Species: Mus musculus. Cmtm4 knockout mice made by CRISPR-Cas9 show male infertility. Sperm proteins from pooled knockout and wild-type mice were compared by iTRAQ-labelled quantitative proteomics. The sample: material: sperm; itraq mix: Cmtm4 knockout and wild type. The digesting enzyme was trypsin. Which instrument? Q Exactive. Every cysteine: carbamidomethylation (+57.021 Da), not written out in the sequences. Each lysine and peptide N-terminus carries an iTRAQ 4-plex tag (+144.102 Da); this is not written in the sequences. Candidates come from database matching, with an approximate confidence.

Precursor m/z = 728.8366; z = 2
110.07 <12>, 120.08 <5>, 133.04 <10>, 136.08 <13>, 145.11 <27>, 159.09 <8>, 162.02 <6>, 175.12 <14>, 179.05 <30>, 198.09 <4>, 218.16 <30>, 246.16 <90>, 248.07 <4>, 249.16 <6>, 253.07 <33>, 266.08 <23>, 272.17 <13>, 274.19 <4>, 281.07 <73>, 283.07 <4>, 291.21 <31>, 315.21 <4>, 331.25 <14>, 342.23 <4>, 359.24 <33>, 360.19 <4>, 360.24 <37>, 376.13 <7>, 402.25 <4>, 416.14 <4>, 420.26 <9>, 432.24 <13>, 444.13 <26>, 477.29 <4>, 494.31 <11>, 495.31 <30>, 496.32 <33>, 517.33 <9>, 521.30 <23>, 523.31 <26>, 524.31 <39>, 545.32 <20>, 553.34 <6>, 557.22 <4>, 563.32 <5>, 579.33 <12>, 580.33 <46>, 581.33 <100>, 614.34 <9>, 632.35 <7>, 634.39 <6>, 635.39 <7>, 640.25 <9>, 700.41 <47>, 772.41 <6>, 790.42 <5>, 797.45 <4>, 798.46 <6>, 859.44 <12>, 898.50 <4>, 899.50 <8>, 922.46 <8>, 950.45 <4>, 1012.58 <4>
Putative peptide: TWLSTGCIQSC
Confidence in the match: 0.99
Alternative assignments: n/a
Mods: only the fixed ones
Molecular formula: C58[13C]3H97N16[15N]O20S2
Calculated mass: 1455.6608 Da
Matched intensity: 28%
Backbone bonds with an ion: 8 of 10
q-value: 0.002
Measured neutral mass: 1455.659 Da
Peak assignments:
246.16 → b1+
179.05 → y1+
218.16 → a1+
145.11 → tag ion
266.08 → y2+
545.32 → b3+
432.24 → b2+
133.04 → immonium C(cam)
517.33 → a3+
614.34 → b4-H2O+
922.46 → a7+
159.09 → immonium W
632.35 → b4+
376.13 → y3-H2O+
772.41 → b6-H2O+
790.42 → b6+
248.07 → y2-H2O+
950.45 → b7+